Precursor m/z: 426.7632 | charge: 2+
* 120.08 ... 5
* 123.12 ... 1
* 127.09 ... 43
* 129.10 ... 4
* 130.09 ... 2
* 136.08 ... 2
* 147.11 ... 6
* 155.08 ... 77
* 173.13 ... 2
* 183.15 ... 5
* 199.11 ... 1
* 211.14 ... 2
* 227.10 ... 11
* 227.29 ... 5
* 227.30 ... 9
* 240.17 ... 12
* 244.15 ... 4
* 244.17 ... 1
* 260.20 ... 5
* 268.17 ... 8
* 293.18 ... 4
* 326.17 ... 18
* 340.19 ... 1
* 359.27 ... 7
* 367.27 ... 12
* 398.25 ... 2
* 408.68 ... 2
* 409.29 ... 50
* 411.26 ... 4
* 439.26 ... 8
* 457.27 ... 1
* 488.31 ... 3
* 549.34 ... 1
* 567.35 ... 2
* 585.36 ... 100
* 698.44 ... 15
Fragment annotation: 147.11 = y1 +K, 260.20 = y2 +L, 359.27 = y3 +V, 488.31 = y4 +E, 585.36 = y5 +P, 293.18 = y5++, 698.44 = y6 +I, 398.25 = y7++ +P, 155.08 = b2 +GP, 268.17 = b3 +I, 129.10 = y1-H2O, 130.09 = y1-NH3, 567.35 = y5-H2O, 127.09 = a2, 240.17 = a3, 183.15 = internal PI-CO, 199.11 = internal PE-CO, 211.14 = internal PI, 227.10 = internal PE, 326.17 = internal PEV, 340.19 = internal IPE, 439.26 = internal IPEV
Best hit: GPIPEVLK [almost certain, 99%]
Modified residues: none | Calculated monoisotopic mass: 851.5117 Da | Precursor error: +0.2 ppm | Bonds covered: 7 of 7 | Observed mass: 851.512 Da | Peptide ends: one end was not made by the enzyme

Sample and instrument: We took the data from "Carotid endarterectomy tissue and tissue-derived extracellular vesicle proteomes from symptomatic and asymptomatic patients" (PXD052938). Organism of origin: Homo sapiens. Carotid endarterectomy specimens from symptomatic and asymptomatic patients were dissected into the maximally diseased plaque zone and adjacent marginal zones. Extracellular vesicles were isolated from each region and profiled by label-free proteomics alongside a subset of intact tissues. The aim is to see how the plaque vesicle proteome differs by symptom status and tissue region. The protein sample was treated with trypsin for digestion. Mass spectrometer Orbitrap Exploris 480, fragmentation HCD.